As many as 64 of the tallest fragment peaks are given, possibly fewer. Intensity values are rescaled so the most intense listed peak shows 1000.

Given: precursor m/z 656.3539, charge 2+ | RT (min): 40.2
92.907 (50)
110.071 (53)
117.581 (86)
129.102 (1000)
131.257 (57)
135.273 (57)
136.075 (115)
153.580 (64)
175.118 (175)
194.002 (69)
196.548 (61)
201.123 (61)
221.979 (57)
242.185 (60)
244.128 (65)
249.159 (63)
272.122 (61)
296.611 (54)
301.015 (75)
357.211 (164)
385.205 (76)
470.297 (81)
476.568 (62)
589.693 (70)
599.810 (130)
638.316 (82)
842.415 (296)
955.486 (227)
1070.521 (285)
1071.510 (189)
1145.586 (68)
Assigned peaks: 842.415 y7; 1070.521 y9; 955.486 y8; 175.118 y1; 357.211 b3; 599.810 y10^2; 136.075 imm. Y; 638.316 y5; 470.297 b4; 244.128 int KD; 242.185 b2
Peptide call: IKDIGFQYATR [confident, 99%]
Chemical formula: C60H94N16O17
Precursor mass error: -3.8 ppm
Matched intensity: 42%
Bond coverage: 6 of 10
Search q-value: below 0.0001
Protein: DNA-directed RNA polymerase subunit beta' (rpoC, A0A0K2G9J9)
Observed mass: 1310.693 Da
Stretches of unproven order: G5-F6, Q7-T10

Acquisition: Sample: Nitrospira moscoviensis. Conditions of this sample: run type: fraction series; strain: M-1; genome: NZ_CP011801.1; material: cells; medium: NOB mineral salts medium with nitrite; setting: membrane bioreactor, steady state; extract: soluble protein fraction, high pH reversed-phase fractionated; fraction: high pH fraction 8. Protease for the digest: trypsin. Instrument | Q Exactive.